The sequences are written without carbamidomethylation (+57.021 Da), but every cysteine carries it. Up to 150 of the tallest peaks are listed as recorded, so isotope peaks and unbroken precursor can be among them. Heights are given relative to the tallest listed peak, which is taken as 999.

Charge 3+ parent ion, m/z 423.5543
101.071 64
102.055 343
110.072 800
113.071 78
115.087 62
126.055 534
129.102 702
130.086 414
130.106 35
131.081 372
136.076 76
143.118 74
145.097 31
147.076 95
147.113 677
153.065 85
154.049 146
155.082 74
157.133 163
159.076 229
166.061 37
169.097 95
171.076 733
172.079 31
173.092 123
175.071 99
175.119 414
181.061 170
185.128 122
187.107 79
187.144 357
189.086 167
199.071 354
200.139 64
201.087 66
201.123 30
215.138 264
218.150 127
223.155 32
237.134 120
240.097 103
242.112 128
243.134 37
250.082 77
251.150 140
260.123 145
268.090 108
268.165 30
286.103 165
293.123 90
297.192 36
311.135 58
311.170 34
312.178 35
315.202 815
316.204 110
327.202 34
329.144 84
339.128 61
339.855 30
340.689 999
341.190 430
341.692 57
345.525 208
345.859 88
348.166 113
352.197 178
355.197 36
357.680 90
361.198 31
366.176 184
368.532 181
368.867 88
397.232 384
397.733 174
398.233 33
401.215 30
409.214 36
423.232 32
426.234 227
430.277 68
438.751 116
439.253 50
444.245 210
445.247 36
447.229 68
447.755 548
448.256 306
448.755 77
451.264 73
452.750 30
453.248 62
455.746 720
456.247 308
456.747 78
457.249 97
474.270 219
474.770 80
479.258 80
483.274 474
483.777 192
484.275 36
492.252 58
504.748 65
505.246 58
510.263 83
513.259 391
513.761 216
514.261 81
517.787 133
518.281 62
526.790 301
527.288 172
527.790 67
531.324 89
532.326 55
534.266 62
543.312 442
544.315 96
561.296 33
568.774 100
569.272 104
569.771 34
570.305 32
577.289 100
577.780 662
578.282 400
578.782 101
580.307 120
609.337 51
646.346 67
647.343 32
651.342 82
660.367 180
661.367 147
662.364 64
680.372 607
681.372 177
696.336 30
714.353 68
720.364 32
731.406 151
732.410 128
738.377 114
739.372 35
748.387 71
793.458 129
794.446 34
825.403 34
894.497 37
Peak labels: 147.113 is y1 +K | 218.150 is y2 +A | 315.202 is y3 +P | 444.245 is y4 +E | 543.312 is y5 +V | 680.372 is y6 +H | 340.689 is y6(2+) | 793.458 is y7 +L | 397.232 is y7(2+) | 894.497 is y8 +T | 447.755 is y8(2+) | 483.274 is y9(2+) +A | 526.790 is y10(2+) +S | 570.305 is y11(2+) +S | 825.403 is b8 | 129.102 is y1-H2O | 130.086 is y1-NH3 | 200.139 is y2-H2O | 201.123 is y2-NH3 | 297.192 is y3-H2O | 426.234 is y4-H2O | 438.751 is y8-H2O(2+) | 474.270 is y9-H2O(2+) | 517.787 is y10-H2O(2+) | 518.281 is y10-NH3(2+) | 561.296 is y11-H2O(2+) | 199.071 is b2-H2O | 286.103 is b3-H2O | 102.055 is a1 | 189.086 is a2 | 131.081 is internal-SA-CO | 145.097 is internal-AT-CO | 147.076 is internal-SS-CO | 155.082 is internal-AT-H2O | 159.076 is internal-SA | 169.097 is internal-PA | 173.092 is internal-AT | 175.071 is internal-SS | 187.144 is internal-TL-CO | 215.138 is internal-TL | 223.155 is internal-LH-CO | 237.134 is internal-HV | 242.112 is internal-SAT-H2O | 251.150 is internal-LH | 260.123 is internal-SAT | 348.166 is internal-HVE-H2O | 352.197 is internal-TLH | 366.176 is internal-HVE | 423.232 is internal-ATLH | 451.264 is internal-TLHV | 479.258 is internal-LHVE | 110.072 is imm H | 130.106 is y1-H2O M+1 | 316.204 is y3 M+1 | 341.190 is y6(2+) M+1 | 341.692 is y6(2+) M+2 | 397.733 is y7(2+) M+1 | 398.233 is y7(2+) M+2 | 439.253 is y8-H2O(2+) M+1 | 445.247 is y4 M+1 | 448.256 is y8(2+) M+1 | 448.755 is y8(2+) M+2 | 474.770 is y9-H2O(2+) M+1 | 483.777 is y9(2+) M+1 | 484.275 is y9(2+) M+2 | 527.288 is y10(2+) M+1 | 527.790 is y10(2+) M+2 | 544.315 is y5 M+1 | 681.372 is y6 M+1
Hits:
1) ESSATLHVEPAK	99%
Monoisotopic mass: 1267.6408 Da
Mass error: +0.2 ppm
Explained intensity: 60%
Source protein: Dihydrolipoyl dehydrogenase (TGGT1_206470, A0A125YH62)
Taxon: Toxoplasma gondii
Measured neutral mass: 1267.641 Da
Stretches of unproven order: none
Probable second peptide in the scan: IAETGVVR (2+, m/z 422.75): 175.119 is y1 | 185.128 is b2 | 430.277 is y4 | 531.324 is y5 | 660.367 is y6 | 731.406 is y7

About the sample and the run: Source organism: Toxoplasma gondii GT1. Proteolysis: trypsin. Instrument = Q Exactive Plus.